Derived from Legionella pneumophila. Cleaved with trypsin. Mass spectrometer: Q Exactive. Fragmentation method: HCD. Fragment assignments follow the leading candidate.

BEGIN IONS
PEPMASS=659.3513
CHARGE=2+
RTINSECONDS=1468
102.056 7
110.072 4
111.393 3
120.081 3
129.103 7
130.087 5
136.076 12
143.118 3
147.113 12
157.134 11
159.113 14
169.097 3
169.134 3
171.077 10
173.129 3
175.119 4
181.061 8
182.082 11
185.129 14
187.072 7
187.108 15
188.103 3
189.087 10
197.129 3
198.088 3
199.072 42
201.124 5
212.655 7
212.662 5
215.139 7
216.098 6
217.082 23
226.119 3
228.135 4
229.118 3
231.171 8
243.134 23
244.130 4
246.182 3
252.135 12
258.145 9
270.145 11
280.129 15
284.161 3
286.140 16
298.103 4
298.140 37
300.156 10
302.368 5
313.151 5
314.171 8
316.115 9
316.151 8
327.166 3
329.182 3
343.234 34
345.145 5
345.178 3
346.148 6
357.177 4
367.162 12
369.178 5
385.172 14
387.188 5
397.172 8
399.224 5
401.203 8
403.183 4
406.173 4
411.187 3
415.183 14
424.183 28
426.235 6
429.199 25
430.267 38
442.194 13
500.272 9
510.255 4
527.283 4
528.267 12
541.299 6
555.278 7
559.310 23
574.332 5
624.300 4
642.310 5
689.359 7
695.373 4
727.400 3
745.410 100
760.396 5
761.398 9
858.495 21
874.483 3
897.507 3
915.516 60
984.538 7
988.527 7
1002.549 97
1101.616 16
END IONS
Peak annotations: 102.056 a1; 129.103 y1-H2O; 130.087 y1-NH3; 147.113 y1; 159.113 internal-SV-CO; 169.097 internal-SV-H2O; 169.134 internal-PV-CO; 173.129 internal-LS-CO; 187.108 internal-SV; 189.087 a2; 197.129 internal-PV; 199.072 b2-H2O; 201.124 internal-LS; 217.082 b2; 226.119 internal-VSG-H2O; 229.118 internal-VE; 244.130 internal-VSG; 246.182 y2; 258.145 internal-SGL; 284.161 internal-SPV; 298.140 b3-H2O; 316.151 b3; 343.234 y3; 345.178 internal-SGLS; 385.172 b4-H2O; 403.183 b4; 430.267 y4; 442.194 b5-H2O; 541.299 y5-H2O; 555.278 b6-H2O; 559.310 y5; 642.310 b7-H2O; 727.400 y7-H2O; 745.410 y7; 858.495 y8; 897.507 y9-H2O; 915.516 y9; 984.538 y10-H2O; 1002.549 y10; 1101.616 y11
Putative peptide: ESVSGLSVESPVK (almost certain)
Chemical formula: C56H96N14O22; Calculated monoisotopic mass: 1316.6824 Da; Mass error: +4.3 ppm; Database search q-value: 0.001; Neutral mass: 1316.688 Da